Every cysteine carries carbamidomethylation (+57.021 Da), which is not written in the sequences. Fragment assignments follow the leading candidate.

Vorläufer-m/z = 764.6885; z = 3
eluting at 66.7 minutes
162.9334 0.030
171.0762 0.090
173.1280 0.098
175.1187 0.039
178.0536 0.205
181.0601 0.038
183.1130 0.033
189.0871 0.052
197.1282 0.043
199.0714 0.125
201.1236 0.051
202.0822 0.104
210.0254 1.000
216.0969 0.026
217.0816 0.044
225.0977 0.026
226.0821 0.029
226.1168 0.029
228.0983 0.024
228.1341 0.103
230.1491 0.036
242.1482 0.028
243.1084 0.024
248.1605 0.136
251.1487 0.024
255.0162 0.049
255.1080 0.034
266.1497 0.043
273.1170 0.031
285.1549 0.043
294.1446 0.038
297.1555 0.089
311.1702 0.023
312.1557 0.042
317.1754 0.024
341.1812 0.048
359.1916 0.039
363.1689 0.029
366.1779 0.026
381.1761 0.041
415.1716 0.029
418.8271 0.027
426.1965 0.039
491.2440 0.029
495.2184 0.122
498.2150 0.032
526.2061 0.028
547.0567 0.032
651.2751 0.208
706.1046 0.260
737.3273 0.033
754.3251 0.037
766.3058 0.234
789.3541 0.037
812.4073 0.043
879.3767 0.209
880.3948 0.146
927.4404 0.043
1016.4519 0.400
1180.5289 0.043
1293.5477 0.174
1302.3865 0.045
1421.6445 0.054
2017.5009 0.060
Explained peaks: [(1016.4519, "y8"), (766.3058, "y6"), (879.3767, "y7"), (651.2751, "y5"), (1293.5477, "y10"), (248.1605, "y2"), (199.0714, "b2-H2O"), (189.0871, "a2"), (217.0816, "b2"), (285.1549, "internal-GVQ"), (312.1557, "b3-H2O"), (426.1965, "b4-H2O"), (359.1916, "y3-H2O"), (789.3541, "y13 2+"), (230.1491, "y2-H2O"), (255.1080, "internal-NSA-H2O"), (273.1170, "internal-NSA"), (415.1716, "internal-NYH"), (491.2440, "y4"), (242.1482, "internal-ALG"), (526.2061, "internal-HLDC"), (366.1779, "internal-HLD")]
Best candidate: ESLNSALGVQNYHLDCNETK
ID confidence: highly likely, 90%
PTMs: only the fixed ones; Molecular formula: C95H150N28O36S; Precursor error: -2.2 ppm; Matched intensity: 37%; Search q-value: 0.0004; Observed mass: 2291.044 Da; Order taken from the database: E1-S2, L3-L7, G8-Q10, N11-Y12, N17-E18, T19-K20

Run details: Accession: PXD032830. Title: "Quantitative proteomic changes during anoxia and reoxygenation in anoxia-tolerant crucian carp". Sample conditions: organism: Carassius carassius. Proteolysis: trypsin. Spectrometer: Q Exactive.